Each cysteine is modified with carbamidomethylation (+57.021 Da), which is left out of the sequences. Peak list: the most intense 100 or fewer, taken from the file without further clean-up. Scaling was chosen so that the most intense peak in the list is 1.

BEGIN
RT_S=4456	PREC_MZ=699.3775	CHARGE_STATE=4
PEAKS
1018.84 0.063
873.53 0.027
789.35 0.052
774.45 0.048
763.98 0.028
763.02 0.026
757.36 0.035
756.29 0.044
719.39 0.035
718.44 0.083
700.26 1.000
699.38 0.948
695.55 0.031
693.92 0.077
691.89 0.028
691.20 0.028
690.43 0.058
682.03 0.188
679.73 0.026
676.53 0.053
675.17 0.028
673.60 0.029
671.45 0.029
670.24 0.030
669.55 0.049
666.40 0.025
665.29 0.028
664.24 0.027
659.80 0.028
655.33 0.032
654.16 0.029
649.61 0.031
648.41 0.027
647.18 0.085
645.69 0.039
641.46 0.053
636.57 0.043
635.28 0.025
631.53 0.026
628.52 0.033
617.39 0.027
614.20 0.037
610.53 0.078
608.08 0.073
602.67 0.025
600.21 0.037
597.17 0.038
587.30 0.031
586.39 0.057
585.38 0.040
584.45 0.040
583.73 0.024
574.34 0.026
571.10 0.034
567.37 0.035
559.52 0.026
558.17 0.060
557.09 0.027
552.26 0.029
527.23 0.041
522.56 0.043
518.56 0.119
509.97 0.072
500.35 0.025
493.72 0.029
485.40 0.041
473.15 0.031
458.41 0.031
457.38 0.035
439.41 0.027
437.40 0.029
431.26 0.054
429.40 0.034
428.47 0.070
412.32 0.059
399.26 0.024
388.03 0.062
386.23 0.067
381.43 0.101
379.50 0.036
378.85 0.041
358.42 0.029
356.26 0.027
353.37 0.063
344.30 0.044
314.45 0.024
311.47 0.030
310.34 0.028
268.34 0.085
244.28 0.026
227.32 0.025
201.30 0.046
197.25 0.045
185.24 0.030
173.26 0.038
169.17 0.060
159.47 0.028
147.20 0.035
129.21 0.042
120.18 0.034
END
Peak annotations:
ion	m/z
y1 +K	147.20
y3 +LK[+43.0058]	431.26
y4 +S	518.56
y5 +E	647.18
y6 +A	718.44
y7 +A	789.35
y14++	763.02
b5	574.34
b7 +VT	774.45
b7++	388.03
b8 +V	873.53
b8++	437.40
b11++ +IGA	558.17
b12++ +G	586.39
b18+++	608.08
y4-H2O	500.35
b6-H2O	655.33
y6 isotope	719.39
Best match: SKDDQVTVIGAGVTLHEALAAAESLK[+43.0058]K, 0.65; else SKDDQVTVIGAGVTLHEALAAAESLKK[+43.0058], 0.20
The site of the modification is ambiguous.
Protein's organism: Mus musculus

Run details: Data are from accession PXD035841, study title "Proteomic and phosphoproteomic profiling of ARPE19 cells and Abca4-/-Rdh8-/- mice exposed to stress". The study covers Homo sapiens and Mus musculus. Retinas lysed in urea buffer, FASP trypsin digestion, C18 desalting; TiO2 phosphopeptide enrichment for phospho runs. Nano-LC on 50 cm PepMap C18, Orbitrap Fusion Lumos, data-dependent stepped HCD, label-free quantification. Experimental condition: genotype: Abca4-/-Rdh8-/- double knockout; material: retina. Proteins were proteolysed with trypsin. The fragmentation method was HCD, and the measurements were made on Orbitrap Fusion Lumos. Fragment m/z values are accurate only to about 0.5.